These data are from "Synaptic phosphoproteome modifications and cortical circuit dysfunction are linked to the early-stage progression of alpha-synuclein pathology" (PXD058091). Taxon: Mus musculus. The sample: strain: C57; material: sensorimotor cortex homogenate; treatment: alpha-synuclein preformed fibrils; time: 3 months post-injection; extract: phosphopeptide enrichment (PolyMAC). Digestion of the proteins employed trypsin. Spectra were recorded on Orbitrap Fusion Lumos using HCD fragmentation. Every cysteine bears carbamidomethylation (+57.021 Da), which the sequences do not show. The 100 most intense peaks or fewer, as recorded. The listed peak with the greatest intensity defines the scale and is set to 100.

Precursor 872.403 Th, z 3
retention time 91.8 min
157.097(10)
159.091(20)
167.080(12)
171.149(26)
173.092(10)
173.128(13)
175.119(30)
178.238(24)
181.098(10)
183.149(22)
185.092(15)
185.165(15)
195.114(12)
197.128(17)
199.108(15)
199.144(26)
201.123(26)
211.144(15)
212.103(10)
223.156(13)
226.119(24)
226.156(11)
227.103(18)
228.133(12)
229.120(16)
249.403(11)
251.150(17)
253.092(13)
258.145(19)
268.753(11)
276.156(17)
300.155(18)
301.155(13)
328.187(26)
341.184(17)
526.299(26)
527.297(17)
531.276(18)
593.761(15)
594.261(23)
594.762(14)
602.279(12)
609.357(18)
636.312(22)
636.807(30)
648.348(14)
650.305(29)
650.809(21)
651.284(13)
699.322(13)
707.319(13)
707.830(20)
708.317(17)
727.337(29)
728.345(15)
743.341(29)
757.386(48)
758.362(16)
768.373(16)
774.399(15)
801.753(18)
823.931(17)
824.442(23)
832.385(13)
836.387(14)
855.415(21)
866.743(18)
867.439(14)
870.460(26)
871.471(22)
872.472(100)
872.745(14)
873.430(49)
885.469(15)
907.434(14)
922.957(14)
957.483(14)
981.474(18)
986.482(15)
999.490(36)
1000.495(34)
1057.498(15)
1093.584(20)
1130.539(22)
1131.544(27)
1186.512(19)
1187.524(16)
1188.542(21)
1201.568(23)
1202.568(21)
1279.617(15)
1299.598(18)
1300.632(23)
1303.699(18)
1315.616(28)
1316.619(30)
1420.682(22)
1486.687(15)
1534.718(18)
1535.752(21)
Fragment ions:
m/z 276.156: y2 +EK
m/z 526.299: y4 +HL
m/z 870.460: y7 +CAL
m/z 999.490: y8 +E
m/z 1130.539: y9 +M
m/z 1201.568: y10 +A
m/z 1315.616: y11 +N
m/z 226.156: b2 +KP
m/z 341.184: b3 +D
m/z 727.337: b6 +RDD
m/z 1186.512: b10
m/z 593.761: b10^2
m/z 1299.598: b11 +L
m/z 650.305: b11^2
m/z 707.319: b12^2 +N
m/z 258.145: y2-18
m/z 981.474: y8-18
m/z 159.091: imm. W
m/z 527.297: y4 iso1
m/z 594.261: b10^2 iso1
m/z 594.762: b10^2 iso2
m/z 650.809: b11^2 iso1
m/z 728.345: b6 iso1
m/z 871.471: y7 iso1
m/z 1000.495: y8 iso1
m/z 1131.544: y9 iso1
m/z 1187.524: b10 iso1
m/z 1202.568: y10 iso1
m/z 1316.619: y11 iso1
ID: KPDRDDWESGLNAMECALHLEK picked at isotope +1 [0.75] or KPDRDDWESGLN[+0.9840]AMECALHLEK [0.10]
Either deamidation, or the instrument picked a heavier isotope.
Neutral mass: 2614.187 Da (M+1 peak)